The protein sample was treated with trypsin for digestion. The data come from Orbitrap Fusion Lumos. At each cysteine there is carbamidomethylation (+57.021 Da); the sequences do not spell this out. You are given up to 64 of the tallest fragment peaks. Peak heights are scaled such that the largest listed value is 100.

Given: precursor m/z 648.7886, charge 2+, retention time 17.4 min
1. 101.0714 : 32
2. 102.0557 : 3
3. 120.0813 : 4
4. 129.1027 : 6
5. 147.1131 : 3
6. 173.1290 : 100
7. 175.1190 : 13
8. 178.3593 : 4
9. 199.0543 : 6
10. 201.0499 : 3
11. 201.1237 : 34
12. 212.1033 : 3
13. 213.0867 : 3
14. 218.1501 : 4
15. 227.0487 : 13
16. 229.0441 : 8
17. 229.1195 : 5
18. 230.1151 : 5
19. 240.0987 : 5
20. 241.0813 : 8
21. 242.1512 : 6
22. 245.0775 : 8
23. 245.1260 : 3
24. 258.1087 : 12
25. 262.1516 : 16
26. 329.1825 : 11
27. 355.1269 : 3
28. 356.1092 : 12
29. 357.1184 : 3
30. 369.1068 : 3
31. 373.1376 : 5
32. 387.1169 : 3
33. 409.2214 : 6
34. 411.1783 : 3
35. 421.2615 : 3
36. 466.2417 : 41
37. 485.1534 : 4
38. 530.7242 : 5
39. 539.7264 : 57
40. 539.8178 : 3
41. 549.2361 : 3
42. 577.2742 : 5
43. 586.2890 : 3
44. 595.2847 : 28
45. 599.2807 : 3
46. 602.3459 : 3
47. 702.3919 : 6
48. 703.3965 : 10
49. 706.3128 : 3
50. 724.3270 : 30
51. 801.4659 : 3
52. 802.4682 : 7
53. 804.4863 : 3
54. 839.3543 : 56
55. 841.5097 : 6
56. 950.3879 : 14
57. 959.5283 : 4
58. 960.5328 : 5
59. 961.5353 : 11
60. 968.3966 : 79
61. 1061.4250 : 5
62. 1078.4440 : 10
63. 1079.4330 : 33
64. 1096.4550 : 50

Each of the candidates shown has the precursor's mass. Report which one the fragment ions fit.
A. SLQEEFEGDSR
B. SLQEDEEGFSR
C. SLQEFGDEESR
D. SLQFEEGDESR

B

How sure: 0.99
Marked peaks: {"imm(Q)": 101.0714, "imm(E)": 102.0557, "imm(F)": 120.0813, "a2": 173.1290, "y1": 175.1190, "b2": 201.1237, "int. QE-CO": 230.1151, "int. QE-H2O": 240.0987, "int. LQ": 242.1512, "int. ED": 245.0775, "y2-NH3": 245.1260, "int. QE": 258.1087, "y2": 262.1516, "b3": 329.1825, "int. QED-H2O": 355.1269, "int. QED": 373.1376, "y3": 409.2214, "y7-H2O 2+": 411.1783, "y4": 466.2417, "y9-H2O 2+": 539.7264, "y5-H2O": 577.2742, "y5": 595.2847, "y6-H2O": 706.3128, "y6": 724.3270, "y7": 839.3543, "y8-H2O": 950.3879, "y8": 968.3966, "y9-H2O": 1078.4440, "y9-NH3": 1079.4330, "y9": 1096.4550}